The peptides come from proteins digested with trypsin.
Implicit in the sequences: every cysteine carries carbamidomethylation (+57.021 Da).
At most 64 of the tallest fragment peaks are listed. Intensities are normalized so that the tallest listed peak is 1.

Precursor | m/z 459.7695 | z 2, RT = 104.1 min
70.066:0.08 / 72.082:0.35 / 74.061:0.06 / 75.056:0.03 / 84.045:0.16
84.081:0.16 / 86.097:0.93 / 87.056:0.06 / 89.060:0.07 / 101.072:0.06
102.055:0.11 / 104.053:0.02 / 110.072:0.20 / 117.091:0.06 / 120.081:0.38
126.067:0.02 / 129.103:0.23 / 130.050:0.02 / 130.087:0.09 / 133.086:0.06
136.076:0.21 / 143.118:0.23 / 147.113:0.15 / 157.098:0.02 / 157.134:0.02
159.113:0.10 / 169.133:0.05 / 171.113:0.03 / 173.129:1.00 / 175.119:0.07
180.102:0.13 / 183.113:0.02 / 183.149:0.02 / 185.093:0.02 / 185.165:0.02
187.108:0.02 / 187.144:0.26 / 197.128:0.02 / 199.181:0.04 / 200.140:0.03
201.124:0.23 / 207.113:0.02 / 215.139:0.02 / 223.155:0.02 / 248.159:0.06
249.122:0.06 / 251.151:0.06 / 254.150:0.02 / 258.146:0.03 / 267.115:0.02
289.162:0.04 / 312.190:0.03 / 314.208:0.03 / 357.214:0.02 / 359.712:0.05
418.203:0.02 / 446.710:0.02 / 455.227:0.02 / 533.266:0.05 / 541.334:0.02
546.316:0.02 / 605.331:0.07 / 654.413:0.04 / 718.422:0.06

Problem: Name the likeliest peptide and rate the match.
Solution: SLLM[Oxidation]PLTK
Chance of being right: 0.90
Alternative assignments: n/a

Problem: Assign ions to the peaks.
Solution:
  173.129 a2
  86.097 immonium L/I
  187.144 LT-CO internal
  129.103 y1-H2O
  201.124 b2
  84.081 immonium K-NH3
  147.113 y1
  130.087 y1-NH3
  70.066 immonium P
  605.331 y5
  248.159 y2
  74.061 immonium T
  718.422 y6
  359.712 y6++
  314.208 b3
  312.190 PLT internal
  215.139 LT internal
  104.053 immonium M
  541.334 y5-CH4SO
  197.128 LT-H2O internal
  183.113 b2-H2O

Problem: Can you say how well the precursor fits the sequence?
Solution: Referenced to the computed m/z of 459.7701, the error is -1.2 ppm.

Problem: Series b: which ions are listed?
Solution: b2 and b3.

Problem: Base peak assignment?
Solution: m/z: 173.129 | Ion: a2 | Description: the first 2 residues (SL), charge 1+, minus CO

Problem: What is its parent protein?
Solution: Aminotransferase class I/classII large domain-containing protein (BB406_04045, A0AAE5NYL4, Helicobacter pylori), residues 131 to 138 (other genes whose proteins hold it: 20).